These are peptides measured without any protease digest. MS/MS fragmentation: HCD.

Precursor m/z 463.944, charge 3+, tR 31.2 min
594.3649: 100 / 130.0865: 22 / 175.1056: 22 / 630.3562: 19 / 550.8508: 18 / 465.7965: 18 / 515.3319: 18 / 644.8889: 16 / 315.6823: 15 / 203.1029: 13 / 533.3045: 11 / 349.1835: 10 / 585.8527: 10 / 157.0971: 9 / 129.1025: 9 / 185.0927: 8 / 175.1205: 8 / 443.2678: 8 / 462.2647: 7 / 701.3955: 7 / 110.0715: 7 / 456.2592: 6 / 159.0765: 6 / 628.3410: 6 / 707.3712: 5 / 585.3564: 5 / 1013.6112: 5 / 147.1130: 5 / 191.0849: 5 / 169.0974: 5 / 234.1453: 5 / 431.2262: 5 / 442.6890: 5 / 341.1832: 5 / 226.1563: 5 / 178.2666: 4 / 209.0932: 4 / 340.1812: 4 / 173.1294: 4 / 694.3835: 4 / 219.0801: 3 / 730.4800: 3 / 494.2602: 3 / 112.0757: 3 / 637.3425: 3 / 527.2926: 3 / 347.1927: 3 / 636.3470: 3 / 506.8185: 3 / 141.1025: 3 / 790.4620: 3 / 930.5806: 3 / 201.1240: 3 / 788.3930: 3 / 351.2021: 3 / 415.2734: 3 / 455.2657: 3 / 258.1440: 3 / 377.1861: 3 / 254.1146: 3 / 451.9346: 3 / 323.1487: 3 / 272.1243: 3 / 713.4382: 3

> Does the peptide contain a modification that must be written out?
Negative.

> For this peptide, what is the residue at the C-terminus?
R, that is, arginine.

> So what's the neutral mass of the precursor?
Subtract 1.00728 from the m/z and multiply the result by 3: 1388.810 Da.

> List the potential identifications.
TTSAVTVKSAIRR 98%

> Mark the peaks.
SA internal 159.0765 | VT-28 internal 173.1294 | a2 175.1056 | y1 175.1205 | b2-18 185.0927 | VT internal 201.1240 | b2 203.1029 | SAV internal 258.1440 | b3-18 272.1243 | y7^2 415.2734 | y8^2 465.7965 | y9-17^2 506.8185 | y10^2 550.8508 | y5-17 585.3564 | y11-17^2 585.8527 | y11^2 594.3649 | y12^2 644.8889 | y6-17 713.4382 | y6 730.4800 | y8 930.5806

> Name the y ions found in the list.
y1, y6, y7, y8, y10, y11 and y12.

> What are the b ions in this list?
b2.

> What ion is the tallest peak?
That's y11^2 at m/z 594.3649, in other words the last 11 residues (SAVTVKSAIRR), charge 2+.

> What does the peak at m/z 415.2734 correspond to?
It is y7^2 at m/z 415.2734: the last 7 residues (VKSAIRR), charge 2+.